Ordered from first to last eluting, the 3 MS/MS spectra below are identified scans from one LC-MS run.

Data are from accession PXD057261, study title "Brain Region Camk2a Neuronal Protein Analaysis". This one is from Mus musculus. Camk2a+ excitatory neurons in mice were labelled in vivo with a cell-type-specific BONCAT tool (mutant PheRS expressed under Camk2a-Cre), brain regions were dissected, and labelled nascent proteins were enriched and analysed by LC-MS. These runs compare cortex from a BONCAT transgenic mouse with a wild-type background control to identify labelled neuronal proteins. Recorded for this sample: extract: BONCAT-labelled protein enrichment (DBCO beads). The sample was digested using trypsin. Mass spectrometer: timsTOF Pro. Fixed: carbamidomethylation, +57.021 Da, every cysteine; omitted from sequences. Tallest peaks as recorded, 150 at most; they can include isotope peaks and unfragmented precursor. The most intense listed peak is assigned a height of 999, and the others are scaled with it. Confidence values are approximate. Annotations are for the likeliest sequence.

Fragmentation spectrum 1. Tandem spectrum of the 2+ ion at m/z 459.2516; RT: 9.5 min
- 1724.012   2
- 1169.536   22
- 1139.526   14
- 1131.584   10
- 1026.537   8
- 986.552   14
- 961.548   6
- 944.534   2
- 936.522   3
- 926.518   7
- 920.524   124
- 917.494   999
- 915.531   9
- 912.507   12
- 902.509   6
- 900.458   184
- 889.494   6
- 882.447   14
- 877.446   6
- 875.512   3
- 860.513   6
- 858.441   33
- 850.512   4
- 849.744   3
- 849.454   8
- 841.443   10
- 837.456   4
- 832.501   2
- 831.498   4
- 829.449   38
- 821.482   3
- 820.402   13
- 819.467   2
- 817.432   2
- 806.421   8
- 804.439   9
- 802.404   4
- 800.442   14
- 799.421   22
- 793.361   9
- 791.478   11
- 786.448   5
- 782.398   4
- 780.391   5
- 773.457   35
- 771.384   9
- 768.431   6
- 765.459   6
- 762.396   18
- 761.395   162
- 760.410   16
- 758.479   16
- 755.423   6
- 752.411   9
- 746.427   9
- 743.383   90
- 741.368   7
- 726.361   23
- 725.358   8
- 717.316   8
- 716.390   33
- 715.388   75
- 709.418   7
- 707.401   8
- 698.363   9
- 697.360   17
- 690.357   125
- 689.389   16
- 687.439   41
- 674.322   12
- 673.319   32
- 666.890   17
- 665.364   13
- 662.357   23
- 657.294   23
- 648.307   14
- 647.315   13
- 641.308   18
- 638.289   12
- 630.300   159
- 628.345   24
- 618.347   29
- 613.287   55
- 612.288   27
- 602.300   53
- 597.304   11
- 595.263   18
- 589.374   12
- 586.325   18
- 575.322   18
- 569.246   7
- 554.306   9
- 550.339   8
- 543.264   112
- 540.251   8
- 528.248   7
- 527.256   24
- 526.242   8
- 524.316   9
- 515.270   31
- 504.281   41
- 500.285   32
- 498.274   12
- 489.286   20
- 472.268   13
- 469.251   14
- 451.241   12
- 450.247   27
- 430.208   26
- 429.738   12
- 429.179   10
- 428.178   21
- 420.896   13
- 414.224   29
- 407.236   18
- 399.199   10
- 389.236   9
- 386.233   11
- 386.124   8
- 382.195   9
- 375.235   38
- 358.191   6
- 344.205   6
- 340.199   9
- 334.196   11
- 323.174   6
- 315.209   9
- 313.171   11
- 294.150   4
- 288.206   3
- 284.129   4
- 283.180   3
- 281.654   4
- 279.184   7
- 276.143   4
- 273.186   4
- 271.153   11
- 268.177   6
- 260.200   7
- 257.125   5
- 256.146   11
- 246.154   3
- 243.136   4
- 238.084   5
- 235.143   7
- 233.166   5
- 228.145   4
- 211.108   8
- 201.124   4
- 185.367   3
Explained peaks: y2 +LR at 288.21 | y3 +S at 375.24 | y4 +E at 504.28 | y5 +W at 690.36 | y6 +A at 761.40 | b2 +RA at 228.15 | b3 +W at 414.22 | b4 +E at 543.26 | b5 +S at 630.30 | b6 +L at 743.38 | b4-NH3 at 526.24 | b5-H2O at 612.29 | b6-NH3 at 726.36 | a3 at 386.23 | a4 at 515.27 | a5 at 602.30 | a6 at 715.39 | precursor-H2O 2+ at 450.25 | precursor at 917.49 | a6 M+1 at 716.39 | y6 M+1 at 762.40
Suggested sequence: RAWESLR
How sure: 0.99
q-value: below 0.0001 | Protein: Adhesion G protein-coupled receptor B1 (Adgrb1, Q3UHD1) | Residues the ladder does not order: none

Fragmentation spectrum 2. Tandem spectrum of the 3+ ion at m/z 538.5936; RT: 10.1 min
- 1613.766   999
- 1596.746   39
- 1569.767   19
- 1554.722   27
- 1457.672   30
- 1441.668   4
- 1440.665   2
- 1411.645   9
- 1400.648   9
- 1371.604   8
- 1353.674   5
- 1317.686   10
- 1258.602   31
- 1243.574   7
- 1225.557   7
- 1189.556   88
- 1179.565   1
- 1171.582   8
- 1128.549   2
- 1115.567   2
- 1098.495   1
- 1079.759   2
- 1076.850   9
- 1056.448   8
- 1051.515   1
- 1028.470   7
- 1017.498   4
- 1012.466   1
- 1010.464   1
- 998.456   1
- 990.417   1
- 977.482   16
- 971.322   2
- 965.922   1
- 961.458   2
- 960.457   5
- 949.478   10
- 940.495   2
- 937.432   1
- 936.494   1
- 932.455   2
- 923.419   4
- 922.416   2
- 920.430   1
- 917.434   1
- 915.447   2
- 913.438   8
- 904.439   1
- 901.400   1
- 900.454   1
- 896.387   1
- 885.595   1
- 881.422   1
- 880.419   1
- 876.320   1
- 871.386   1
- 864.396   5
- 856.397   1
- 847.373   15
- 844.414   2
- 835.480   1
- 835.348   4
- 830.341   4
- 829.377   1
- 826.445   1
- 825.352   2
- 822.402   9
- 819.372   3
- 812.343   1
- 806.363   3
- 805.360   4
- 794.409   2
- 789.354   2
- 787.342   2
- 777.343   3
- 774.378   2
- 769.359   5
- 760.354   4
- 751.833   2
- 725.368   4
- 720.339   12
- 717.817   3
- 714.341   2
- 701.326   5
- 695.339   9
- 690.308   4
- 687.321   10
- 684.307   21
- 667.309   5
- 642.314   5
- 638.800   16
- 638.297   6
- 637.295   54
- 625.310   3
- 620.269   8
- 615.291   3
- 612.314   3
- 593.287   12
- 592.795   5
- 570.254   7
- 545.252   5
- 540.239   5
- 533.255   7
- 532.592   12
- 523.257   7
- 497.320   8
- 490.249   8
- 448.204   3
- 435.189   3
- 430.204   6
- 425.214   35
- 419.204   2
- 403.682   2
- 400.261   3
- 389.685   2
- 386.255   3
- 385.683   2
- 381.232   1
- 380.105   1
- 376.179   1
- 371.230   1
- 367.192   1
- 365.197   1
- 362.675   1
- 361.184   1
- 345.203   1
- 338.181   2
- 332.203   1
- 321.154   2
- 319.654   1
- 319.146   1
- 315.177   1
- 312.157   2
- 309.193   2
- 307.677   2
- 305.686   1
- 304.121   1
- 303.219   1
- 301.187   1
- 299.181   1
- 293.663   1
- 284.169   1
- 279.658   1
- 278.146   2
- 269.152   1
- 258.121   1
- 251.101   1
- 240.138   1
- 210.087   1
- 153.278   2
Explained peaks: y2 +YR at 338.18 | y3 +S at 425.21 | y4 +D at 540.24 | y5 +P at 637.30 | y5 2+ at 319.15 | y7 +YI at 913.44 | y8 +D at 1028.47 | y9 2+ +R at 592.80 | y11 +TD at 1400.65 | y12 +G at 1457.67 | b3 +RGT at 315.18 | b4 +D at 430.20 | b6 +RD at 701.33 | b7 +Y at 864.40 | b8 +I at 977.48 | b10 +PD at 1189.56 | b11 2+ +S at 638.80 | b12 2+ +Y at 720.34 | y2-NH3 at 321.15 | y5-NH3 at 620.27 | y8-H2O at 1010.46 | b6-NH3 at 684.31 | b7-NH3 at 847.37 | b8-NH3 at 960.46 | precursor-H2O 3+ at 532.59 | precursor at 1613.77 | y5 M+1 at 638.30 | b8-NH3 M+1 at 961.46
Suggested sequence: RGTDRDYIPDSYR
How sure: 0.90
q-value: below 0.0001 | Protein: Proline-rich coiled-coil 2B (Prrc2b, F8WHT3) | Residues the ladder does not order: none

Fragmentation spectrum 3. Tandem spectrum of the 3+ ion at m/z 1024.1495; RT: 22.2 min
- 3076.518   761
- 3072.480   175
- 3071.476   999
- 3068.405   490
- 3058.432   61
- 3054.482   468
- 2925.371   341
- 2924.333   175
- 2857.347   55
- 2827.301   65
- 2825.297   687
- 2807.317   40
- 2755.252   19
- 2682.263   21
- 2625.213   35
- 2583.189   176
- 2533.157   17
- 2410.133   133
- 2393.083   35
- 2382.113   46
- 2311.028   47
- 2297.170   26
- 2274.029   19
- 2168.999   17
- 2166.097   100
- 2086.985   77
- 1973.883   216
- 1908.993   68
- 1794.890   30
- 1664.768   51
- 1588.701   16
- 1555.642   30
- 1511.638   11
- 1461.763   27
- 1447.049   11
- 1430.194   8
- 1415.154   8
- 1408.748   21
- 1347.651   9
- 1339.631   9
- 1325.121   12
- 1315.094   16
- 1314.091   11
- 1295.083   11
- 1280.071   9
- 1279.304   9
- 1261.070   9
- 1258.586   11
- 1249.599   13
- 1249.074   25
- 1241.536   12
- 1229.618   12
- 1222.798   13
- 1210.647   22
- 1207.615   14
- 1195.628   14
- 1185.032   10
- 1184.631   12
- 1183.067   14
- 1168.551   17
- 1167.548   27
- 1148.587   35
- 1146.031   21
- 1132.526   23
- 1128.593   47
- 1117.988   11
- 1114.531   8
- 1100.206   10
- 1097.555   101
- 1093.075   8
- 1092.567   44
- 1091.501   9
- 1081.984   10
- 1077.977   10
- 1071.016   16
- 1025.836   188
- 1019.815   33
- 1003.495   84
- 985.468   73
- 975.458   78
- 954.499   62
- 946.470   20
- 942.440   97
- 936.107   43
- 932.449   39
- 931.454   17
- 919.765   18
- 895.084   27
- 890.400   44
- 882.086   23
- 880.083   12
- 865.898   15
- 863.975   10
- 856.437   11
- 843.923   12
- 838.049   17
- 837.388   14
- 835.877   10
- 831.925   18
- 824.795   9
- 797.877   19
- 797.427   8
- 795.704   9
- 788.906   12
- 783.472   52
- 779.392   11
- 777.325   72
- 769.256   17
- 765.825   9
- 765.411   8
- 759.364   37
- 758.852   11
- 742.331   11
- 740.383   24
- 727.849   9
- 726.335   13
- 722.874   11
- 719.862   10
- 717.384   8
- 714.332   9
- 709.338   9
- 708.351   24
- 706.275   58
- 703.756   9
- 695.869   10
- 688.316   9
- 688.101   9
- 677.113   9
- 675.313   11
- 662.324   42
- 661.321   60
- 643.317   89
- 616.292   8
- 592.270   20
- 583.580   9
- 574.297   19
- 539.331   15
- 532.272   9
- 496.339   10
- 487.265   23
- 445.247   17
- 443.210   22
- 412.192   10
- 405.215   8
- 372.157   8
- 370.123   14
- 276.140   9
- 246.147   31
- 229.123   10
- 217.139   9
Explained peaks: y2 +VQ at 246.15 | y4 +QA at 445.25 | y6 +NE at 688.32 | y7 +A at 759.36 | y19 at 1973.88 | y20 +L at 2086.99 | y23 +PPE at 2410.13 | b4 at 487.27 | b5 +S at 574.30 | b6 +S at 661.32 | b10 at 1097.56 | b24 2+ at 1249.07 | b27 +EQA at 2825.30 | b28 +V at 2924.33 | y2-NH3 at 229.12 | y7-NH3 at 742.33 | y10-H2O at 942.44 | y23-NH3 at 2393.08 | b6-H2O at 643.32 | b17-NH3 2+ at 946.47 | b18-H2O 2+ at 1003.50 | b23-H2O 2+ at 1183.07 | b27-H2O at 2807.32 | b6 M+1 at 662.32
Suggested sequence: IEPFSSPPELPDVM(ox)KPQDSGGSANEQAVQ
How sure: 0.90
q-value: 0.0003 | Protein: Elongin-B (Elob, P62869) | Residues the ladder does not order: I1-F4, P7-E9, P11-S22, Q26-A27